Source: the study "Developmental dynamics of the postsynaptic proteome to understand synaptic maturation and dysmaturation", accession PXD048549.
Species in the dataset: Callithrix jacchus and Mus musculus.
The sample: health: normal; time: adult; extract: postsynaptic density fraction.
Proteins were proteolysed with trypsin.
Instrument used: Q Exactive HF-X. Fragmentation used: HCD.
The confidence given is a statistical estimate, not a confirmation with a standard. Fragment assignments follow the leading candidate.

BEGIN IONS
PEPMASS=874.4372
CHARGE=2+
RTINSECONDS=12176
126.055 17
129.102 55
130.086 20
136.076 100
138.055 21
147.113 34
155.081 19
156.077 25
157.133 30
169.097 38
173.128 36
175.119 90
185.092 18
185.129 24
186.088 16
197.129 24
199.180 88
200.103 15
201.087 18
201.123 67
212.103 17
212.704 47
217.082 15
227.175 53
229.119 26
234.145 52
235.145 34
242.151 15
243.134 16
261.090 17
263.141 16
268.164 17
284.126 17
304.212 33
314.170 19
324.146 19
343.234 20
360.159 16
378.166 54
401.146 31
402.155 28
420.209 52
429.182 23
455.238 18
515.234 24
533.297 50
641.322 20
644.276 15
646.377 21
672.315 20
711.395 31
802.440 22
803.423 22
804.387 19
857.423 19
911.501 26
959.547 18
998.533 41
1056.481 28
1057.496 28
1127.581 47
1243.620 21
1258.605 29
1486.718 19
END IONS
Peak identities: 147.113 -> y1, 234.145 -> y2, 420.209 -> y4, 533.297 -> y5, 646.377 -> y6, 959.547 -> y9, 227.175 -> b2, 129.102 -> y1-H2O, 130.086 -> y1-NH3, 199.180 -> a2, 314.170 -> AEL internal
Peptide: LIANDDM[Oxidation]AELLLGESK (high, 90%)
PTMs: oxidation on M7
Molecular formula: C74H126N18O28S
Monoisotopic mass: 1746.8710 Da
Error: -6.4 ppm
Intensity explained: 24%